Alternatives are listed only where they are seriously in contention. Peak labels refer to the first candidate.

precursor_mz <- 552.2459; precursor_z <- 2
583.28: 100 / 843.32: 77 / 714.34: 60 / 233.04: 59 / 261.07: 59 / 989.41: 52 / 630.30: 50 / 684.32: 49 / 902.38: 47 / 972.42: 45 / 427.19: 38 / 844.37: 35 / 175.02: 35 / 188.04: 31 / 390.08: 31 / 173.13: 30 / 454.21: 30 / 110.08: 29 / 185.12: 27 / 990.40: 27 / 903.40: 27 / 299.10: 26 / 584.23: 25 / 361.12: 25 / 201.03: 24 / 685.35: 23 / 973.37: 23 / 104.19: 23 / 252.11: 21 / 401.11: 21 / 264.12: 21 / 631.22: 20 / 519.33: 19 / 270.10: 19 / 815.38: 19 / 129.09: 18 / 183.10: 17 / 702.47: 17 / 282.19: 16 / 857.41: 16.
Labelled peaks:
m/z 185.12: y1
m/z 299.10: y3
m/z 427.19: y4
m/z 264.12: y5^2
m/z 583.28: y6
m/z 714.34: y7
m/z 843.32: y8
m/z 972.42: y9
m/z 261.07: b2
m/z 390.08: b3
m/z 282.19: y3-17
m/z 233.04: a2
m/z 584.23: y6 isotope
m/z 844.37: y8 isotope
m/z 973.37: y9 isotope
Peptide candidates: {"MEEMGVQGGR[+10.0083]": "99%"}
Formula: C36[13C]6H72N10[15N]4O16S2 | Calculated mass: 1102.4775 Da | Mass error: -0.2 ppm | Intensity explained: 48% | From protein: Protein CASC3 (CASC3, O15234) | Location: 509-518 | Species: Homo sapiens

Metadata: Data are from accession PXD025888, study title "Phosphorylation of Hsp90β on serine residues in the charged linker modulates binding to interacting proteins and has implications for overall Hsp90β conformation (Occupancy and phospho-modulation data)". The sample material stems from Homo sapiens. The instrument was Orbitrap Fusion. Fragment m/z values are accurate only to about 0.5.